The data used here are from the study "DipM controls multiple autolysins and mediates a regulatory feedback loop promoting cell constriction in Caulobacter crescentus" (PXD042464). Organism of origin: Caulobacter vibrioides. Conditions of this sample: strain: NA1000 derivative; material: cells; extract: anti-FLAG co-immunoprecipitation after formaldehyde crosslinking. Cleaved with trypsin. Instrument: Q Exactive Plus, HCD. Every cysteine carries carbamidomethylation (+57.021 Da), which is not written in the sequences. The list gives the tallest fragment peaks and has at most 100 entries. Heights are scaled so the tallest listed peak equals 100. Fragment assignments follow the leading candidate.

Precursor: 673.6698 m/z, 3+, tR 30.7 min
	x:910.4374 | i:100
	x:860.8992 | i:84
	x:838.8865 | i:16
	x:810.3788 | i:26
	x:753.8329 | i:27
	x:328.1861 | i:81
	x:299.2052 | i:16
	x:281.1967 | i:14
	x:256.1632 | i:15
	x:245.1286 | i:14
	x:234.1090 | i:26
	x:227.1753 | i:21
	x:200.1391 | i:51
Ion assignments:
mz,ion
910.4374,y14++
860.8992,y13++
200.1391,b2+
753.8329,y11++
810.3788,y12++
299.2052,b3+
245.1286,y2-NH3+
281.1967,b3-H2O+
Peptide call: AKVTIYTRPFCPYCSR [high]
Modifications: only the fixed ones | Chemical formula: C90H139N25O24S2 | Error: +0.5 ppm | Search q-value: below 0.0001 | Source protein: Glutaredoxin (CCNA_00872, A0A0H3C4T7) | Organism: Caulobacter vibrioides | Order not shown by the fragments: A1-K2, Y6-R16